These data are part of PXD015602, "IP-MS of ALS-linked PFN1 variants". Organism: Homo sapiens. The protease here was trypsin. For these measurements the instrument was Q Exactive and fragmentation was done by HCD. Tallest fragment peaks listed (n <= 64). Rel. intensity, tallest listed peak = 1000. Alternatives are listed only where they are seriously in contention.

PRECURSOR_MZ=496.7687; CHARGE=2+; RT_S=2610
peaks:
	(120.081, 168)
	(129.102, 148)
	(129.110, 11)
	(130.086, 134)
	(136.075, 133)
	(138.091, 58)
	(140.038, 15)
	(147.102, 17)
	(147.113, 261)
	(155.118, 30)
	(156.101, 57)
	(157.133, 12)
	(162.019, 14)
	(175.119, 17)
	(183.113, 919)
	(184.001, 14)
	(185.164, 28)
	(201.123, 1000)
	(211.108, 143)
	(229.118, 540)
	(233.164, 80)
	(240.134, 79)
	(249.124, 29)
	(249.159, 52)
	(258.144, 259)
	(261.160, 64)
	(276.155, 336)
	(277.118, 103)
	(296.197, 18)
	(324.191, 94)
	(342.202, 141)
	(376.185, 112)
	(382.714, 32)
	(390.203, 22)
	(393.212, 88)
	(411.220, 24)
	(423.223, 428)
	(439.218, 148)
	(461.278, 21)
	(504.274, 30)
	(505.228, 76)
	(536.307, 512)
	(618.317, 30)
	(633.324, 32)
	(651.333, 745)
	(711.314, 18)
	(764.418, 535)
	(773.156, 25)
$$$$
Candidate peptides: {"EVLDLFEK": "99%"}
Monoisotopic mass: 991.5226 Da; Bonds covered: 6 of 7; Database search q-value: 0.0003; Source protein: Protein diaphanous homolog 2 (DIAPH2, O60879); Position in protein: 105-112; Protein's organism: Homo sapiens; Precursor neutral mass: 991.523 Da; Residues whose order the peaks leave open: E1-V2
Fragment matches: 120.081 Imm-F, 129.102 y1-H2O, 130.086 y1-NH3, 147.113 y1, 201.123 a2, 211.108 b2-H2O, 229.118 b2, 233.164 int LF-CO, 249.124 int FE-CO, 258.144 y2-H2O, 261.160 int LF, 276.155 y2, 277.118 int FE, 324.191 b3-H2O, 342.202 b3, 376.185 int DLF, 382.714 y6^2+, 390.203 int LFE, 423.223 y3, 439.218 b4-H2O, 505.228 int DLFE, 536.307 y4, 633.324 y5-H2O, 651.333 y5, 764.418 y6